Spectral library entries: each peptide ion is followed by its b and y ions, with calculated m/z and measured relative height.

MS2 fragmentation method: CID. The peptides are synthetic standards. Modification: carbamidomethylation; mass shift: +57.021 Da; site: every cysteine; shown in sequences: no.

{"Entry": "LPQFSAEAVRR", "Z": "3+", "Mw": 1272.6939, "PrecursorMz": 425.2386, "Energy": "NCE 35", "peaks": [[166.114,1,"y2++"],[175.119,2,"y1+"],[211.144,7,"b2+"],[215.648,1,"y3++"],[251.166,9,"y4++"],[315.688,2,"y5++"],[331.220,1,"y2+"],[339.203,1,"b3+"],[351.206,2,"y6++"],[394.722,14,"y7++"],[430.288,1,"y3+"],[468.257,25,"y8++"],[486.271,1,"b4+"],[501.326,1,"y4+"],[532.286,100,"y9++"],[550.298,2,"b10++"],[573.303,1,"b5+"],[580.812,58,"y10++"],[630.368,1,"y5+"],[644.340,1,"b6+"],[701.405,1,"y6+"],[773.383,1,"b7+"],[788.437,1,"y7+"],[844.420,1,"b8+"],[943.488,1,"b9+"]]}

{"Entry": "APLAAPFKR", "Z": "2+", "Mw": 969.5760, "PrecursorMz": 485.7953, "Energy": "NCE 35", "peaks": [[169.097,9,"b2+"],[175.119,8,"y1+"],[274.171,2,"y4++"],[282.181,24,"b3+"],[303.214,7,"y2+"],[309.690,4,"y5++"],[345.208,3,"y6++"],[353.218,27,"b4+"],[401.750,41,"y7++"],[424.255,28,"b5+"],[450.277,100,"y8++"],[450.282,100,"y3+"],[521.308,1,"b6+"],[547.335,79,"y4+"],[618.372,55,"y5+"],[668.377,1,"b7+"],[689.409,60,"y6+"],[796.472,6,"b8+"],[802.493,35,"y7+"],[899.546,1,"y8+"]]}

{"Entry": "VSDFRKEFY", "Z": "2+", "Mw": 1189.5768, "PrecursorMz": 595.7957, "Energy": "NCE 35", "peaks": [[182.081,6,"y1+"],[187.108,4,"b2+"],[302.135,5,"b3+"],[303.156,1,"b5++"],[329.150,28,"y2+"],[367.203,1,"b6++"],[431.725,17,"b7++"],[445.232,100,"y6++"],[449.203,2,"b4+"],[458.192,1,"y3+"],[502.745,37,"y7++"],[505.259,77,"b8++"],[546.261,85,"y8++"],[586.287,5,"y4+"],[605.304,6,"b5+"],[733.399,21,"b6+"],[742.388,6,"y5+"],[862.442,31,"b7+"],[889.457,20,"y6+"],[1004.484,17,"y7+"],[1009.510,5,"b8+"],[1091.516,7,"y8+"]]}

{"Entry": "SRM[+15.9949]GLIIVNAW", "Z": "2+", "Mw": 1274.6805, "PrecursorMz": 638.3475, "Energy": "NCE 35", "peaks": [[205.097,18,"y1+"],[244.140,2,"b2+"],[276.134,14,"y2+"],[281.144,1,"b5++"],[337.686,1,"b6++"],[390.177,16,"y3+"],[391.176,3,"b3+"],[394.228,3,"b7++"],[443.763,5,"b8++"],[448.197,3,"b4+"],[489.246,21,"y4+"],[500.784,9,"b9++"],[536.303,100,"b10++"],[561.281,11,"b5+"],[594.832,2,"y10++"],[602.330,24,"y5+"],[674.365,35,"b6+"],[715.414,6,"y6+"],[787.449,50,"b7+"],[828.498,1,"y7+"],[885.519,2,"y8+"],[886.518,59,"b8+"],[1000.561,21,"b9+"],[1032.555,3,"y9+"],[1071.598,30,"b10+"],[1188.656,1,"y10+"]]}